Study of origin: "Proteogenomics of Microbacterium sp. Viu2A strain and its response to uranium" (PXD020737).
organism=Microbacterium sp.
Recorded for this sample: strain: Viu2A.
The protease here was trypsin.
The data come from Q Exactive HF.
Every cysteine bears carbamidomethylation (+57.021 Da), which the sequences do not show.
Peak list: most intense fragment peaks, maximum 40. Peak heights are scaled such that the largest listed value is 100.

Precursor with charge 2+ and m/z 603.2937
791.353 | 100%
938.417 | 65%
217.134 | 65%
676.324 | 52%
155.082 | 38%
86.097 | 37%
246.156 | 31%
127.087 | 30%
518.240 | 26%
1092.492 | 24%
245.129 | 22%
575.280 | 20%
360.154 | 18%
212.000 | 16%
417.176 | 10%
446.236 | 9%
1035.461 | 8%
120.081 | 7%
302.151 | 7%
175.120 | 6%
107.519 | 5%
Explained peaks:
- y1, 175.120
- y2, 246.156
- y4, 446.236
- y5, 575.280
- y6, 676.324
- y7, 791.353
- y8, 938.417
- y9, 1035.461
- y9^2, 518.240
- y10, 1092.492
- GP-CO internal, 127.087
- GP internal, 155.082
- PF-CO internal, 217.134
- PF internal, 245.129
- GPF internal, 302.151
- PFD internal, 360.154
- GPFD internal, 417.176
- immonium L/I, 86.097
- immonium F, 120.081
Suggested sequence: IGPFDTEAEAR
Estimated confidence: 0.99
Other contenders: -
Formula: C52H80N14O19; Calculated monoisotopic mass: 1204.5724 Da; Precursor error: +0.4 ppm; Share of listed intensity explained: 96%; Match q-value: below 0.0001; Protein match: SPOR domain-containing protein (NMQ05_08305, A0ACD4BAZ1); Location: 29-39; Residues whose order the peaks leave open: A8-E9